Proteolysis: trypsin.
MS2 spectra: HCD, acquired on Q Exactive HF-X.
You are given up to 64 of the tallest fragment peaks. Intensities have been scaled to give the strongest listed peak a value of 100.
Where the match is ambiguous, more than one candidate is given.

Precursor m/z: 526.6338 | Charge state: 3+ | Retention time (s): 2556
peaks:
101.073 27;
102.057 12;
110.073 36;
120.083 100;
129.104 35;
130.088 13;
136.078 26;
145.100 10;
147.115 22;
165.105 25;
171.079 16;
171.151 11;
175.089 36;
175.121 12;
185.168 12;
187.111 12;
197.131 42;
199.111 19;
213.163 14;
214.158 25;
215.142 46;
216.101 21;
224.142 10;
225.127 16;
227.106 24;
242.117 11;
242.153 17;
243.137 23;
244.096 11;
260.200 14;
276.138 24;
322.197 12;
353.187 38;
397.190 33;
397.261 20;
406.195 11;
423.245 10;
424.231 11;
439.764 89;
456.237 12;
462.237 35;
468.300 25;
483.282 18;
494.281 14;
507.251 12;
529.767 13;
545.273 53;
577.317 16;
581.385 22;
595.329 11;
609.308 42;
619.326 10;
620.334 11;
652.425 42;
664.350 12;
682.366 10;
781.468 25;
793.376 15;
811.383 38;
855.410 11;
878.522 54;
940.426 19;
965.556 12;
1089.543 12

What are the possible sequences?
QLQAATSPEALAHLK - 0.99

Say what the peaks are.
147.115 → y1
260.200 → y2
397.261 → y3
468.300 → y4
581.385 → y5
652.425 → y6
781.468 → y7
878.522 → y8
439.764 → y8²⁺
965.556 → y9
483.282 → y9²⁺
242.153 → b2
129.104 → y1-H2O
130.088 → y1-NH3
224.142 → b2-H2O
225.127 → b2-NH3
353.187 → b3-NH3
423.245 → b4-H2O
494.281 → b5-H2O
595.329 → b6-H2O
682.366 → b7-H2O
101.073 → a1
214.158 → a2
619.326 → int. PEALAH
102.057 → E immonium
110.073 → H immonium

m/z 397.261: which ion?
The m/z 397.261 peak is y3, meaning the last 3 residues (HLK), charge 1+.

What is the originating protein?
MFS transporter (CNY62_11115, A0A1D2KWD8, Brochothrix thermosphacta), residues 438 to 452.

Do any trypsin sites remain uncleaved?
Missed cleavages: none.

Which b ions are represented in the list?
b2.